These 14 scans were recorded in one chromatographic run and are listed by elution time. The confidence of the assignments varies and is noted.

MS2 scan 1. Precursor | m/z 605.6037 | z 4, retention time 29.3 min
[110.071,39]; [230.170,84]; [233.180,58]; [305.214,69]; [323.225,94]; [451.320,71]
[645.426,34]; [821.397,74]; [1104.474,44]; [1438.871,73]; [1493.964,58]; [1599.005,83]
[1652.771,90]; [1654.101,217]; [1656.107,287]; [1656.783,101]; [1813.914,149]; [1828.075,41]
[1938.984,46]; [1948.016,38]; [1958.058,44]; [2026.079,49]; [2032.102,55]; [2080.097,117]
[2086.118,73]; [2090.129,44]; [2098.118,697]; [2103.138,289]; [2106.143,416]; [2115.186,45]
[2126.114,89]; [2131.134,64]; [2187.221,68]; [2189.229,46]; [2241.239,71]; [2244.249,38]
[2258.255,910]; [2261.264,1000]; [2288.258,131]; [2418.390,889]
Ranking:
#1 [TMTpro]-SAEGGDAD[Dehydrated]DK[TMTpro]K[TMTpro]K[TMTpro] - 20%
#2 [TMTpro]-SAEGGDADD[Dehydrated]K[TMTpro]K[TMTpro]K[TMTpro] - 20%
Localization is not certain.
Identified fragments for the leading candidate: 1599.01 = y6, 821.40 = b6, 451.32 = y1, 305.21 = tag ion, 1104.47 = b9, 1828.08 = y9

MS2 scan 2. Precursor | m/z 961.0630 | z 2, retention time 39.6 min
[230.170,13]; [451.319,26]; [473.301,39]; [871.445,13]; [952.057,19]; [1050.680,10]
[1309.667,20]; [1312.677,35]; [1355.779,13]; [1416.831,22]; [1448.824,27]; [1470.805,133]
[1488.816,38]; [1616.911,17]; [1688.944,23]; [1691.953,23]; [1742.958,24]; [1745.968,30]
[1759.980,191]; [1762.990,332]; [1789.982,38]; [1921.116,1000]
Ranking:
#1 [TMTpro]-AEIK[TMTpro]GPEDK[TMTpro] + a sodium ion in place of a proton (+21.982 Da) (site open) - 40%
Identified fragments: 1921.12 = prec, 1470.81 = b8, 451.32 = y1, 1416.83 = y7, 952.06 = prec-H2O++, 871.45 = y5, 1355.78 = b7, 1050.68 = b4

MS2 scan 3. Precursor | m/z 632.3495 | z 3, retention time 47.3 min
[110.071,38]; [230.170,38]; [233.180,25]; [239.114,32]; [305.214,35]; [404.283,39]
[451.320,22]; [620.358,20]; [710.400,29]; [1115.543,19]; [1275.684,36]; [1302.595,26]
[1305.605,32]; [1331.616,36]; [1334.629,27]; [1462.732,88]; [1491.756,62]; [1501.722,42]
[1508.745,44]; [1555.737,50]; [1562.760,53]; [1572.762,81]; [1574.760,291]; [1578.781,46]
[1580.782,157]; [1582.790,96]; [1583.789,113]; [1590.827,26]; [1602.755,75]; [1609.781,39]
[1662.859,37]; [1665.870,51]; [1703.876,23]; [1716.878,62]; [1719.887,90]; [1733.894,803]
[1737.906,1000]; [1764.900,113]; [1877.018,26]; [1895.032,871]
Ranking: unknown

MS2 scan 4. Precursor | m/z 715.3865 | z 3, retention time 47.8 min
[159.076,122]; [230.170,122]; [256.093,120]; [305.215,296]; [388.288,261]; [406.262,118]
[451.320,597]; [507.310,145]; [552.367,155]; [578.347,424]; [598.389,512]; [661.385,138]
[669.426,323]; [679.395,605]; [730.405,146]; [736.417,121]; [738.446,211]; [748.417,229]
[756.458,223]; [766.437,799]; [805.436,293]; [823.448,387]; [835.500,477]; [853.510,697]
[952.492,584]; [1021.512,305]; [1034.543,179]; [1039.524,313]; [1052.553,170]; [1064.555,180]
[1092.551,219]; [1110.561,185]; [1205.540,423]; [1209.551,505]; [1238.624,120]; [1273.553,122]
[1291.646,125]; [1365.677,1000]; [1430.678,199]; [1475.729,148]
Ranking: no peptide assigned

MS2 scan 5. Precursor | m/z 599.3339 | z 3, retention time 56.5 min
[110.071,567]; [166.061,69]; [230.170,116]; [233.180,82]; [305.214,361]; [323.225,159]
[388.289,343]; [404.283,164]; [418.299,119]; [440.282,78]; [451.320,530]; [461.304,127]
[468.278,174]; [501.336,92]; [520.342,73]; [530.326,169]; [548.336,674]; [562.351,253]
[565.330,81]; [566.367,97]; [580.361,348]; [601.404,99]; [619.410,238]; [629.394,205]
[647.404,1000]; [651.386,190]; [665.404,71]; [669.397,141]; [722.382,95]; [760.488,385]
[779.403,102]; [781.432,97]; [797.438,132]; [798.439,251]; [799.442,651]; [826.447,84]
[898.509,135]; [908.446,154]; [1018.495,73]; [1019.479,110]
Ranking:
#1 [TMTpro]-VGSVLQEGC[Carbamidomethyl]E[Dehydrated]K[TMTpro] - 75%
#2 [TMTpro]-VGSVLQE[Dehydrated]GC[Carbamidomethyl]EK[TMTpro] - 10%
Localization is not certain.
Identified fragments for the leading candidate: 647.40 = b4, 548.34 = b3, 451.32 = y1, 760.49 = b5, 305.21 = tag ion, 562.35 = y2, 619.41 = a4, 629.39 = b4-H2O, 530.33 = b3-H2O, 404.28 = b1, 908.45 = y5, 461.30 = b2, 1019.48 = y6-NH3, 779.40 = y4, 722.38 = y3, 520.34 = a3, 1018.50 = y6-H2O

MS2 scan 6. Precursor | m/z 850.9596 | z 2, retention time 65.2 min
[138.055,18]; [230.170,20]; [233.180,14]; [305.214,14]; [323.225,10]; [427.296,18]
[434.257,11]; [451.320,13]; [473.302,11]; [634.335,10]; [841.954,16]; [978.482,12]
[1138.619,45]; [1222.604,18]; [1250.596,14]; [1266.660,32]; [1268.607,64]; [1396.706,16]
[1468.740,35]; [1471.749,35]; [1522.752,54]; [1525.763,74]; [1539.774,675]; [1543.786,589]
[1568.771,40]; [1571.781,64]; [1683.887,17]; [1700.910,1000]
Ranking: unassigned

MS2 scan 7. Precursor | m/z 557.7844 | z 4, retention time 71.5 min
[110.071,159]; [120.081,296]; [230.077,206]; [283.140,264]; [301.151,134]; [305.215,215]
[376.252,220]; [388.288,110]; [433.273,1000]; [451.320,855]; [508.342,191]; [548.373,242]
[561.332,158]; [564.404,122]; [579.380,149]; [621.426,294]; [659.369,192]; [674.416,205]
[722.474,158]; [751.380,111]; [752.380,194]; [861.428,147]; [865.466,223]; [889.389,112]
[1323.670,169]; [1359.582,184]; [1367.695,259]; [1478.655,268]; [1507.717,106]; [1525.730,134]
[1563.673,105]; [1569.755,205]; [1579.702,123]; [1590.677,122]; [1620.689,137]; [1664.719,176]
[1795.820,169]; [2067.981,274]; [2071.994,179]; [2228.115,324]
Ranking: no reliable match

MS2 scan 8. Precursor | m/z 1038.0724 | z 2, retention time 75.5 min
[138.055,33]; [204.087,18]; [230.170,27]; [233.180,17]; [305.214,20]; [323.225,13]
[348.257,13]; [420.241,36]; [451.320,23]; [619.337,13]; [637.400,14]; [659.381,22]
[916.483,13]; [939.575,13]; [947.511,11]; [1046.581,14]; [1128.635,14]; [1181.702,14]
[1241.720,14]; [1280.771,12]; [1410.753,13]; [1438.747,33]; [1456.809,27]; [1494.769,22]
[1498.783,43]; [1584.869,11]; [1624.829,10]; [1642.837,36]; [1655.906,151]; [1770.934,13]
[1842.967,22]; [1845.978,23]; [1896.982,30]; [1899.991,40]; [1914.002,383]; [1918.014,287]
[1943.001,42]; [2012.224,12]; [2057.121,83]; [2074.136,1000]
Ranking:
#1 [TMTpro]-DAQSQLVLQEWK[TMTpro] and a sodium ion in place of a proton (+21.982 Da), position not fixed by the fragments - 40%
Identified fragments: 1655.91 = y11, 420.24 = b1, 1438.75 = b10, 1456.81 = y9, 451.32 = y1, 305.21 = tag ion, 1241.72 = y7, 637.40 = y2, 1128.64 = y6, 1046.58 = b7, 1410.75 = a10, 619.34 = b3, 916.48 = y4, 947.51 = b6, 1584.87 = y10, 1624.83 = b11

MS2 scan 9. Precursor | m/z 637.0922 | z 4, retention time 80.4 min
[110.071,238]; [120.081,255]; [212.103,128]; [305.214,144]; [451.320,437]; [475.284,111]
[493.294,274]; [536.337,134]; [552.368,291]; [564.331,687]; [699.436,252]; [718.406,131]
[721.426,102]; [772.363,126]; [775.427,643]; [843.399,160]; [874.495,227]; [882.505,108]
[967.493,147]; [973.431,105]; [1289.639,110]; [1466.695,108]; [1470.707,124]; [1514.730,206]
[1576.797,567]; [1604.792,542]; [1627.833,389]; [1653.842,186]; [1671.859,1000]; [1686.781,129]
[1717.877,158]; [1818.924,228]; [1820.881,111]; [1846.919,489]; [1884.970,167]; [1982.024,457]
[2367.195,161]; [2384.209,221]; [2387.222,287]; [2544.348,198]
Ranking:
#1 [TMTpro]-TSAPGGVPLQPQELEFTK[TMTpro] with a calcium ion in place of two protons (+37.947 Da); the site is not settled - 90%
Identified fragments: 1671.86 = y11, 564.33 = b3, 775.43 = b6, 1576.80 = a13, 1604.79 = b13, 1846.92 = b15, 1982.02 = y15, 451.32 = y1, 552.37 = y2, 493.29 = b2, 120.08 = imm(F), 699.44 = y3, 1818.92 = a15, 874.50 = b7, 1653.84 = y11-H2O, 1884.97 = y14, 1717.88 = b14, 305.21 = tag ion, 536.34 = a3, 718.41 = b5, 212.10 = internal-PGG, 475.28 = b2-H2O

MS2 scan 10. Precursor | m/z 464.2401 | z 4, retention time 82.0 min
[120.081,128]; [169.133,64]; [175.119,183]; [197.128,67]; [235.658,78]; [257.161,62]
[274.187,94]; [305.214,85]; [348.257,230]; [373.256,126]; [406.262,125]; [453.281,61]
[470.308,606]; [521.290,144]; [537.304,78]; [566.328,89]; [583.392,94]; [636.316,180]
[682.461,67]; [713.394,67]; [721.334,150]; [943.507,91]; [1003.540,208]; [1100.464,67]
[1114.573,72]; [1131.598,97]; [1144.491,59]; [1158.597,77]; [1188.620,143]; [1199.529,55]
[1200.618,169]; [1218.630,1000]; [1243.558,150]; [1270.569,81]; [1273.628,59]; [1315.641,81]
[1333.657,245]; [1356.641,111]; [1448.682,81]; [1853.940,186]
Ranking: unidentified

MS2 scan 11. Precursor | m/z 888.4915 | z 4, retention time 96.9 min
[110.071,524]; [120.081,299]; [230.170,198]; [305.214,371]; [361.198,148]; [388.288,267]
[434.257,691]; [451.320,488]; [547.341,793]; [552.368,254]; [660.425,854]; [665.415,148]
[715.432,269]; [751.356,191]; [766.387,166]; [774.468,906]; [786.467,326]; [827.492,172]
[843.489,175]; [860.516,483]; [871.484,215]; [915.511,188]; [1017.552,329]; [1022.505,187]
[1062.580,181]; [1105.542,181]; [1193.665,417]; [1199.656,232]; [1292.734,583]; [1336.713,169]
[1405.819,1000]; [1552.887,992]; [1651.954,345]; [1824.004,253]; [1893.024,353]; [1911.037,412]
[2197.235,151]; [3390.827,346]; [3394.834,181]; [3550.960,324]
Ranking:
#1 [TMTpro]-ELINNELSHFLEEIK[TMTpro]EQ[Ammonia-loss]EVVDK[TMTpro] - 35%
Identified fragments: 774.47 = b4, 660.43 = b3, 547.34 = b2, 434.26 = b1, 110.07 = imm(H), 451.32 = y1, 305.21 = tag ion, 1017.55 = b6, 786.47 = internal-IK[TMTpro]EQ[Ammonia-loss], 3550.96 = prec, 120.08 = imm(F), 1199.66 = b8-H2O, 871.48 = b5-NH3, 1336.71 = b9-H2O, 2197.24 = y13, 665.42 = y3

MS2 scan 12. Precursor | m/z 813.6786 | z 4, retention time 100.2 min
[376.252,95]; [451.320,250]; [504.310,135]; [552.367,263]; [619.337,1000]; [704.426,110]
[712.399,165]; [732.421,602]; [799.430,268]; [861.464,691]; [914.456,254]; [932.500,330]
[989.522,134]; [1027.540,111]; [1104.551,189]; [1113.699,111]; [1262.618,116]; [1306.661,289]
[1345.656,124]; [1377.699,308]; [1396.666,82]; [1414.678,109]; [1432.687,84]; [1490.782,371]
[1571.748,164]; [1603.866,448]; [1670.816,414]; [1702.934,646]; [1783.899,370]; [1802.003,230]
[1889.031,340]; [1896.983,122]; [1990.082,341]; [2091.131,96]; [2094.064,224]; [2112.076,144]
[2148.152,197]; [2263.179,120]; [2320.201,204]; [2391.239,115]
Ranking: unassigned

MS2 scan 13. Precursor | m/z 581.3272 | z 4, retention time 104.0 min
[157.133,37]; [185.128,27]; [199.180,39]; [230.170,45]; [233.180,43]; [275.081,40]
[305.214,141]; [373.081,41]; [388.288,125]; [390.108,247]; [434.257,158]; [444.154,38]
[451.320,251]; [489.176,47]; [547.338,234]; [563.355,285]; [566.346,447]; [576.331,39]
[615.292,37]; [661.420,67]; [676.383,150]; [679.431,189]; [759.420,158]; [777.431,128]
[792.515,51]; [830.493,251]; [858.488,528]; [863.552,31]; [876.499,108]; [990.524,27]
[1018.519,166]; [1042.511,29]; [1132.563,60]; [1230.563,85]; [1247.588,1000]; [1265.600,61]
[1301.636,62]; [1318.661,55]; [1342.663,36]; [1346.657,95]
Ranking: no peptide assigned

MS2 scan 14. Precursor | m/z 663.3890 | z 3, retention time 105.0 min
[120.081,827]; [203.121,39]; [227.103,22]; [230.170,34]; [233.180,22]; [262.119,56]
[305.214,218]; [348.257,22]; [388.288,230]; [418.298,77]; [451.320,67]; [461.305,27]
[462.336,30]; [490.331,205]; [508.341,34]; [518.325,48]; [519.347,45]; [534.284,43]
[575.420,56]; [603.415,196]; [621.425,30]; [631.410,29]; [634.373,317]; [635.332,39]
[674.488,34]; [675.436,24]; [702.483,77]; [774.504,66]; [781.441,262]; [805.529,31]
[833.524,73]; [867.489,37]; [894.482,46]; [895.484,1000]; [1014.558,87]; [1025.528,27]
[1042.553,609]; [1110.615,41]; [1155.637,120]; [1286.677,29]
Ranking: not identified

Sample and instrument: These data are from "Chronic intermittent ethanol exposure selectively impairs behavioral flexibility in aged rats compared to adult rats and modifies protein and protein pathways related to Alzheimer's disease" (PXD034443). The sample comes from Rattus norvegicus. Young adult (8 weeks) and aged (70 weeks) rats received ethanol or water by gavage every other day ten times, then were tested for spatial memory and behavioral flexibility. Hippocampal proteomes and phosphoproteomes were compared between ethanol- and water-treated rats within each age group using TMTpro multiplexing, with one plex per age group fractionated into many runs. Sample conditions: material: hippocampus; time: aged (70 weeks old at start); tmt mix: ethanol gavage and water gavage rats; fraction: 2. Protease for the digest: trypsin. The spectra were recorded on Q Exactive HF.